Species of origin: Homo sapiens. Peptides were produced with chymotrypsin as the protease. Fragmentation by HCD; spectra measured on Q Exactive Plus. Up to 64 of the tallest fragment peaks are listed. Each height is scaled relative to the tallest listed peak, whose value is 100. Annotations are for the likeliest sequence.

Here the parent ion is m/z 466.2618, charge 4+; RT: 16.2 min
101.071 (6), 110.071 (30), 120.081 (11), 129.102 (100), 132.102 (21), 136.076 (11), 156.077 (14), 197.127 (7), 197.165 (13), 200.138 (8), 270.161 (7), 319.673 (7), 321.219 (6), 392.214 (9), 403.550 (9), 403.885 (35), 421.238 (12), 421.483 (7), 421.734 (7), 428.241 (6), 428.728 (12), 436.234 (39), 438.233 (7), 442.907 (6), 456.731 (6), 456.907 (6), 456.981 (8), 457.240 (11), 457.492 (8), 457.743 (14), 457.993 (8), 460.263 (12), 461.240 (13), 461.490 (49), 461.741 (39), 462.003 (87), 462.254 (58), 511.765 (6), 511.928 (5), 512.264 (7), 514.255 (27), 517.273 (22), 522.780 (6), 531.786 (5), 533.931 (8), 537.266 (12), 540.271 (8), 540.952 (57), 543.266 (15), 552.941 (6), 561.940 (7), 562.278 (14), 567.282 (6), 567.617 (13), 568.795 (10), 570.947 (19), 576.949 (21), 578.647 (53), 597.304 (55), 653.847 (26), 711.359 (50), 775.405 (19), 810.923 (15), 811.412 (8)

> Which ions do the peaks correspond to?
y9++ 568.795, y10++ +G 597.304, y11++ +L 653.847, y11+++ 436.234, y12++ +D 711.359, y13++ +K 775.405, y13+++ 517.273, y14++ +A 810.923, y14+++ 540.952, y15+++ +I 578.647, b5-NH3++ 270.161, p-NH3++++ 462.003, immonium Y 136.076, p-NH3++++ isotope 462.254

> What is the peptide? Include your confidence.
1) KIAKDLGNKREEARAY, probability 0.99

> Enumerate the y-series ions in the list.
y9, y10, y11, y12, y13, y14 and y15.

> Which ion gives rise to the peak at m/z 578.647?
m/z 578.647 is identified as y15+++, representing the last 15 residues (IAKDLGNKREEARAY), charge 3+.